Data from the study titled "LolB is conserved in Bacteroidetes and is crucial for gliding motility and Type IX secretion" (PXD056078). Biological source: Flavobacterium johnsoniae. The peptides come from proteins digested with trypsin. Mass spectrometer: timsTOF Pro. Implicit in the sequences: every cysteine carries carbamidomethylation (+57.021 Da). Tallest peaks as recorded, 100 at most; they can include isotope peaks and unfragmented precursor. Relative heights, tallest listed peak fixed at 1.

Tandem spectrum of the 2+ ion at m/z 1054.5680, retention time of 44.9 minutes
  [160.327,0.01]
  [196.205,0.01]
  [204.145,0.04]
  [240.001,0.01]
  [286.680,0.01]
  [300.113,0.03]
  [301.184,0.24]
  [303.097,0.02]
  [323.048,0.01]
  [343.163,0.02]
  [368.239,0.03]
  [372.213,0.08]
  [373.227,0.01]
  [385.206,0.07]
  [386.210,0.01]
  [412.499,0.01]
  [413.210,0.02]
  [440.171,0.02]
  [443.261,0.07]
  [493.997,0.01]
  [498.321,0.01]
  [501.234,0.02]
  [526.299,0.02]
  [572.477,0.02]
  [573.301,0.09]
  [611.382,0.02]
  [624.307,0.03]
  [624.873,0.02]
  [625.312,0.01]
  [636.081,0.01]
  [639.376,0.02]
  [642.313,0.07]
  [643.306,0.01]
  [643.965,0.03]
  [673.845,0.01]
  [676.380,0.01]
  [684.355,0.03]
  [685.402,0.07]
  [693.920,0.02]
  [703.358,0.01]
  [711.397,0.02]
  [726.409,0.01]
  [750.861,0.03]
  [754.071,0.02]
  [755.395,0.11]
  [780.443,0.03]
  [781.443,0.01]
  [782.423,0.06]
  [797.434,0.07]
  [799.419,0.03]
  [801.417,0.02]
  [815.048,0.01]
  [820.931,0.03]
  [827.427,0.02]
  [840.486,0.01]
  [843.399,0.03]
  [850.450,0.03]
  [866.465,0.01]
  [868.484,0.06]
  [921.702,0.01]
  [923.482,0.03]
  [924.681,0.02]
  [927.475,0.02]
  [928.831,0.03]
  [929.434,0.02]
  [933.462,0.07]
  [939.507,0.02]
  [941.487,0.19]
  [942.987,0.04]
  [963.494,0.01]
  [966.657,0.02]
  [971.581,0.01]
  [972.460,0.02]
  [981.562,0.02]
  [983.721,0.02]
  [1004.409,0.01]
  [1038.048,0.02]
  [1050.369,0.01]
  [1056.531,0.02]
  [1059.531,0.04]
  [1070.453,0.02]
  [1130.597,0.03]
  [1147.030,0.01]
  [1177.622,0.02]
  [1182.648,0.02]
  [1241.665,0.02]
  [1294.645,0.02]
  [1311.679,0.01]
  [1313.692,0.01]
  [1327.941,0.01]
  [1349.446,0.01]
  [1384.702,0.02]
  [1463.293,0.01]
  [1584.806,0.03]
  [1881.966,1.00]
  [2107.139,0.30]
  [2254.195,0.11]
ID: LIPSDISAALAEQNIEAAPGK, 0.99
Mods: none | Theoretical neutral mass: 2107.1161 Da | Error: +2.5 ppm | Share of listed intensity explained: 46% | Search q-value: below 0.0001 | From protein: Multidrug transporter AcrB (BKM63_20015, A0A1J7BNS7) | Organism: Flavobacterium johnsoniae | Precursor neutral mass: 2107.121 Da | Order not shown by the fragments: P3-I6, N14-E16, P19-K21
Assigned peaks: 301.184 = y_3 +PGK | 443.261 = y_5 +AA | 799.419 = y_8 +NIE | 927.475 = y_9 +Q | 1056.531 = y_10 +E | 1311.679 = y_13 +ALA | 1881.966 = y_19 | 941.487 = y_19++ | 639.376 = b_6 | 726.409 = b_7 +S | 797.434 = b_8 +A | 868.484 = b_9 +A | 981.562 = b_10 +L | 1294.645 = y_13-NH3 | 850.450 = b_9-H2O | 840.486 = a_9 | 385.206 = int. ALAE | 386.210 = int. ALAE isotope